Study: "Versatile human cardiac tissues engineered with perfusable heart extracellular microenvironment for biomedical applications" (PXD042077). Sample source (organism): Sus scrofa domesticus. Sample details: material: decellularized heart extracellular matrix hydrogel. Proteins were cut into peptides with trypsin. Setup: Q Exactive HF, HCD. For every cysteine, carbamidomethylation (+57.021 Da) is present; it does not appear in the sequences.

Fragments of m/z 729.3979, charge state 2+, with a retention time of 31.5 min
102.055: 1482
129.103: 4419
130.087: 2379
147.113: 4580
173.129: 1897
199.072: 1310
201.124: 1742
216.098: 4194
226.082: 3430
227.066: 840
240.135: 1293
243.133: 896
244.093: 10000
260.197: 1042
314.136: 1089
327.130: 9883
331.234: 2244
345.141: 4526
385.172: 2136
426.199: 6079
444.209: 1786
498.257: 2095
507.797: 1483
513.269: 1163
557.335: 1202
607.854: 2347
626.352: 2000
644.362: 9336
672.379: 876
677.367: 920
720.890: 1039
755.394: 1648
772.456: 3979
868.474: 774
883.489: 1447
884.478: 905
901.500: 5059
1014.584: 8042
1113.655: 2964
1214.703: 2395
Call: NETVIEKPTDALK (secure)
Mods: none
Monoisotopic mass: 1456.7773 Da
Cleavages seen: 10 of 12
Neutral mass: 1456.781 Da
Order not shown by the fragments: P8-D10
Annotated peaks:
| m/z | ion |
|---|---|
| 102.055 | immonium E |
| 129.103 | y1-H2O |
| 130.087 | y1-NH3 |
| 147.113 | y1 |
| 173.129 | internal-TV-CO |
| 201.124 | internal-TV |
| 216.098 | a2 |
| 226.082 | b2-H2O |
| 227.066 | b2-NH3 |
| 243.133 | internal-IE |
| 244.093 | b2 |
| 260.197 | y2 |
| 314.136 | internal-PTD |
| 327.130 | b3-H2O |
| 331.234 | y3 |
| 345.141 | b3 |
| 385.172 | internal-PTDA |
| 426.199 | b4-H2O |
| 444.209 | b4 |
| 498.257 | b9-NH3²⁺ |
| 507.797 | y9²⁺ |
| 557.335 | y10²⁺ |
| 607.854 | y11²⁺ |
| 626.352 | y6-H2O |
| 644.362 | y6 |
| 672.379 | y12²⁺ |
| 720.890 | p-NH3²⁺ |
| 772.456 | y7 |
| 883.489 | y8-H2O |
| 884.478 | y8-NH3 |
| 901.500 | y8 |
| 1014.584 | y9 |
| 1113.655 | y10 |
| 1214.703 | y11 |